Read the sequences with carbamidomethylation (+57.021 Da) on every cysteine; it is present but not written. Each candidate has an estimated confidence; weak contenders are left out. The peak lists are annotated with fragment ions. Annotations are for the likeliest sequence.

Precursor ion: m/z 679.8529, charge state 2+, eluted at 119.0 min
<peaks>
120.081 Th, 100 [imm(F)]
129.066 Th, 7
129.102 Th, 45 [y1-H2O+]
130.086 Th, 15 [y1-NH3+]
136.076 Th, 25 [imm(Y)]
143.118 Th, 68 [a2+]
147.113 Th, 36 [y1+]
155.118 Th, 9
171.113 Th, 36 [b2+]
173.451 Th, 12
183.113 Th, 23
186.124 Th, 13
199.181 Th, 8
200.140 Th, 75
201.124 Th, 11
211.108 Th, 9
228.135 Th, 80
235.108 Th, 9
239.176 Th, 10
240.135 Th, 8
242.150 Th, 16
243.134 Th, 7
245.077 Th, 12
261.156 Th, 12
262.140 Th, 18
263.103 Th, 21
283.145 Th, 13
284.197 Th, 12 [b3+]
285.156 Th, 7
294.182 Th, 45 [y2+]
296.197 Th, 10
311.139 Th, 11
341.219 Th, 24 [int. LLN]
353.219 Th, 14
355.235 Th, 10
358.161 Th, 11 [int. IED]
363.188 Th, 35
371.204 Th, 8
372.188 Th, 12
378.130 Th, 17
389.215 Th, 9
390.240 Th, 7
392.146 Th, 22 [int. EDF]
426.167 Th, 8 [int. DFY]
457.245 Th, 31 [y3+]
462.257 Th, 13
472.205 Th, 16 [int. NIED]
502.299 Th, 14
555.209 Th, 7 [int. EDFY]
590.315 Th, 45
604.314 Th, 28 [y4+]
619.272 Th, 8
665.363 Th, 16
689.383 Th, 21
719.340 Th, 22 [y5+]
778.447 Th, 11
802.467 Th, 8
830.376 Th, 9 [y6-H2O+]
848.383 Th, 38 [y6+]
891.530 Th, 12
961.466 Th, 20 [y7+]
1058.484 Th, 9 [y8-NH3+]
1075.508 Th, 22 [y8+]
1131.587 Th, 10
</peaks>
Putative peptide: GLLNIEDFYFK [high, 99%]
Mods: none
Elemental formula: C66H95N13O18
Calculated mass: 1357.6918 Da
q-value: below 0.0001
Organism: Fusobacterium nucleatum
Order taken from the database: G1-L2

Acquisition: Sampled organism(s): Fusobacterium nucleatum subsp. nucleatum ATCC 23726. Conditions of this sample: strain: ATCC 23726; material: cells; genome: NZ_CP028109.1. Protein cleavage by trypsin. Peptides were fragmented with HCD and the spectra were recorded on Orbitrap Fusion.